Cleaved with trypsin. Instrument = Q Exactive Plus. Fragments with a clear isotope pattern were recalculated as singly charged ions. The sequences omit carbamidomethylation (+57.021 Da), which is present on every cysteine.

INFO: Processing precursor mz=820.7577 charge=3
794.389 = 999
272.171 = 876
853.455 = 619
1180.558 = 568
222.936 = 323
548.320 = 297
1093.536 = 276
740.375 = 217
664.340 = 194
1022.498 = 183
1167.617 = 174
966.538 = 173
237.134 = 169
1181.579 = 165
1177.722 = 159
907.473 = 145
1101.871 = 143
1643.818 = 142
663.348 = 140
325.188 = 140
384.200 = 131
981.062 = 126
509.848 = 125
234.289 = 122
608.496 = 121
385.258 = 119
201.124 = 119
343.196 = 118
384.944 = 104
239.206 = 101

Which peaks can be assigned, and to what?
[(201.12, "internal-IS"), (237.13, "b2"), (272.17, "y2"), (384.20, "b3"), (385.26, "y3"), (548.32, "y4"), (663.35, "y5"), (740.38, "b6"), (794.39, "y6"), (853.46, "b7"), (907.47, "y7"), (966.54, "b8"), (1022.50, "y8"), (1093.54, "y9"), (1167.62, "b11"), (1180.56, "y10")]

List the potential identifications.
VHFLNEIISGGLSADIMDYLPR (prob. 99%)

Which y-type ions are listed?
y2, y3, y4, y5, y6, y7, y8, y9 and y10.

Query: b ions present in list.
b2, b3, b6, b7, b8 and b11.

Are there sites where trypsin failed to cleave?
Count: 0.